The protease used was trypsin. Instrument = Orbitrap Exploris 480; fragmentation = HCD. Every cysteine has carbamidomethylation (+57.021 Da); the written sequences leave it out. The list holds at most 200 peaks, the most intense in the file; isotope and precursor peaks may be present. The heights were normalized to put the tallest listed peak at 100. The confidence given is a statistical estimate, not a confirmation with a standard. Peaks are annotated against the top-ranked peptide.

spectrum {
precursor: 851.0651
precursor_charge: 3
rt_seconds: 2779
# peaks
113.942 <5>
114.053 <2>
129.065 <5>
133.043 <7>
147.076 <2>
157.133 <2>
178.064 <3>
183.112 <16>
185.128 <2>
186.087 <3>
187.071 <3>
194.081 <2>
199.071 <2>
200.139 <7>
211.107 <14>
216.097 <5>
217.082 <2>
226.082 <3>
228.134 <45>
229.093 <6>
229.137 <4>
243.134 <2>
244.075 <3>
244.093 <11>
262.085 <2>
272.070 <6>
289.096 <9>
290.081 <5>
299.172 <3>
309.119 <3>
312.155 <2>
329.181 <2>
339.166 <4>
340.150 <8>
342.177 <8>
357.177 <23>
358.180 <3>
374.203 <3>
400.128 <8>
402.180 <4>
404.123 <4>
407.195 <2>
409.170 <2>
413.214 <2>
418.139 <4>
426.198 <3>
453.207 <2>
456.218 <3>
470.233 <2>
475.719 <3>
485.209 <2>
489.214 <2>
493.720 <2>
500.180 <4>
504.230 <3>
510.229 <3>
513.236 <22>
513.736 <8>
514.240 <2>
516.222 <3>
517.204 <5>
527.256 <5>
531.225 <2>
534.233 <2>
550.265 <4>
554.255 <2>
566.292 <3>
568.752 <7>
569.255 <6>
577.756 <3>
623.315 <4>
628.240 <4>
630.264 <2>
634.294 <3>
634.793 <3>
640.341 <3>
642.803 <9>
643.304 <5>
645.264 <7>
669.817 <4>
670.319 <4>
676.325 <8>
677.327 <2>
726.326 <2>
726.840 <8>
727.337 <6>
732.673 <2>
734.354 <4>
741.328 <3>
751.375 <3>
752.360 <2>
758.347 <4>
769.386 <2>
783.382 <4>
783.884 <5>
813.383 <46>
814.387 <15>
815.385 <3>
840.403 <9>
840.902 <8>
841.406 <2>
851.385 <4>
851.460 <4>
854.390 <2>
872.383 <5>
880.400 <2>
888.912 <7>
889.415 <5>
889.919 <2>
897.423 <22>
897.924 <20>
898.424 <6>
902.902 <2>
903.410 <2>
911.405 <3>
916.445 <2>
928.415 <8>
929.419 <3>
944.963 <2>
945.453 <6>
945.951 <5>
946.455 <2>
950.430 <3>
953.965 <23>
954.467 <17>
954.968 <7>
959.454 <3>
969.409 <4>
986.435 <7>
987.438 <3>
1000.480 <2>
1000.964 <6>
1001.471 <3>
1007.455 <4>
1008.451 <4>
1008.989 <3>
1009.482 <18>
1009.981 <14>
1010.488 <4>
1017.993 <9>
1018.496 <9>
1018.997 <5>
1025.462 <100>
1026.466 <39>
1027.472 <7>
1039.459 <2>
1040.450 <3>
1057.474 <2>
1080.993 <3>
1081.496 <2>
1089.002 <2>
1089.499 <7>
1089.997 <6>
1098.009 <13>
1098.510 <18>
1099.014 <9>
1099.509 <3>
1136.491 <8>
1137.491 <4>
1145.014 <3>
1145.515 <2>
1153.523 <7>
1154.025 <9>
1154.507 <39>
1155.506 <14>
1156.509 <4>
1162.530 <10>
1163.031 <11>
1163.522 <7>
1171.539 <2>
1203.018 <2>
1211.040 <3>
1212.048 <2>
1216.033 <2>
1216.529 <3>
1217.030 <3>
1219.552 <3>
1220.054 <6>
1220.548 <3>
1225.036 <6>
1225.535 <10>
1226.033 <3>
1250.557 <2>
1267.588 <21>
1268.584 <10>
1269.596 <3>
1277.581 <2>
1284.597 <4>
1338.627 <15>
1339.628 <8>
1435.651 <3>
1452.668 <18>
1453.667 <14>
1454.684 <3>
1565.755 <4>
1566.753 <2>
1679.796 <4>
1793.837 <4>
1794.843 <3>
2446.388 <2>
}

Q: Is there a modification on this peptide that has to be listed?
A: Modifications to report: none.

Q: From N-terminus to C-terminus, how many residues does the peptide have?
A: 22 residues in total.

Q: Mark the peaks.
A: 676.325 [y6], 813.383 [y7], 407.195 [y7 2+], 928.415 [y8], 1025.462 [y9], 513.236 [y9 2+], 1154.507 [y10], 577.756 [y10 2+], 1267.588 [y11], 634.294 [y11 2+], 1338.627 [y12], 669.817 [y12 2+], 1452.668 [y13], 726.840 [y13 2+], 1565.755 [y14], 783.382 [y14 2+], 1679.796 [y15], 840.403 [y15 2+], 1793.837 [y16], 897.423 [y16 2+], 953.965 [y17 2+], 1017.993 [y18 2+], 1098.009 [y19 2+], 1162.530 [y20 2+], 1219.552 [y21 2+], 228.134 [b2], 357.177 [b3], 517.204 [b4], 645.264 [b5], 758.347 [b6], 872.383 [b7], 986.435 [b8], 1284.597 [b11], 187.071 [y2-H2O], 1007.455 [y9-H2O], 504.230 [y9-H2O 2+], 1136.491 [y10-H2O], 568.752 [y10-H2O 2+], 1250.557 [y11-NH3], 1435.651 [y13-NH3], 888.912 [y16-NH3 2+], 944.963 [y17-H2O 2+], 945.453 [y17-NH3 2+], 1008.989 [y18-H2O 2+], 1009.482 [y18-NH3 2+], 1089.002 [y19-H2O 2+], 1089.499 [y19-NH3 2+], 1153.523 [y20-H2O 2+], 1211.040 [y21-NH3 2+], 211.107 [b2-NH3], 339.166 [b3-H2O], 340.150 [b3-NH3], 500.180 [b4-NH3], 628.240 [b5-NH3], 741.328 [b6-NH3], 969.409 [b8-NH3], 200.139 [a2], 329.181 [a3], 489.214 [a4], 157.133 [internal AL-CO], 185.128 [internal AL], 186.087 [internal NA], 199.071 [internal ES-H2O], 216.097 [internal NE-CO], 217.082 [internal ES], 226.082 [internal NE-H2O], 229.093 [internal NN], 243.134 [internal LE], 244.093 [internal NE], 262.085 [internal EC-CO], 272.070 [internal EC-H2O], 289.096 [internal CQ], 290.081 [internal EC], 299.172 [internal LNA], 342.177 [internal LNN], 400.128 [internal ECQ-H2O], 402.180 [internal CQL], 404.123 [internal NEC], 413.214 [internal NLNA], 418.139 [internal ECQ], 456.218 [internal NNLN], 470.233 [internal QLNN], 516.222 [internal CQLN], 531.225 [internal ECQL], 734.354 [internal PDHRVE], 133.043 [imm(C(cam))], 229.137 [b2 iso1], 358.180 [b3 iso1], 513.736 [y9 2+ iso1], 514.240 [y9 2+ iso2], 569.255 [y10-H2O 2+ iso1], 634.793 [y11 2+ iso1], 670.319 [y12 2+ iso1], 677.327 [y6 iso1], 727.337 [y13 2+ iso1], 783.884 [y14 2+ iso1], 814.387 [y7 iso1], 815.385 [y7 iso2], 840.902 [y15 2+ iso1], 841.406 [y15 2+ iso2], 889.415 [y16-NH3 2+ iso1], 889.919 [y16-NH3 2+ iso2], 897.924 [y16 2+ iso1], 898.424 [y16 2+ iso2], 929.419 [y8 iso1], 945.951 [y17-NH3 2+ iso1], 946.455 [y17-NH3 2+ iso2], 954.467 [y17 2+ iso1], 954.968 [y17 2+ iso2], 987.438 [b8 iso1], 1008.451 [y9-H2O iso1], 1009.981 [y18-NH3 2+ iso1], 1010.488 [y18-NH3 2+ iso2], 1018.496 [y18 2+ iso1], 1018.997 [y18 2+ iso2], 1026.466 [y9 iso1], 1027.472 [y9 iso2], 1089.997 [y19-NH3 2+ iso1], 1098.510 [y19 2+ iso1], 1099.014 [y19 2+ iso2], 1099.509 [y19 2+ iso3], 1137.491 [y10-H2O iso1], 1154.025 [y20-H2O 2+ iso1], 1155.506 [y10 iso1], 1156.509 [y10 iso2], 1163.031 [y20 2+ iso1], 1220.054 [y21 2+ iso1], 1220.548 [y21 2+ iso2], 1268.584 [y11 iso1], 1269.596 [y11 iso2], 1339.628 [y12 iso1], 1453.667 [y13 iso1], 1566.753 [y14 iso1], 1794.843 [y16 iso1]

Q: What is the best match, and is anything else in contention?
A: LNECQLNNLNALEPDHRVESEG
Reliability: secure

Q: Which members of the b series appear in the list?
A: b2, b3, b4, b5, b6, b7, b8 and b11.

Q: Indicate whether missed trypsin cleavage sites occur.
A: Missed after R17; count 1.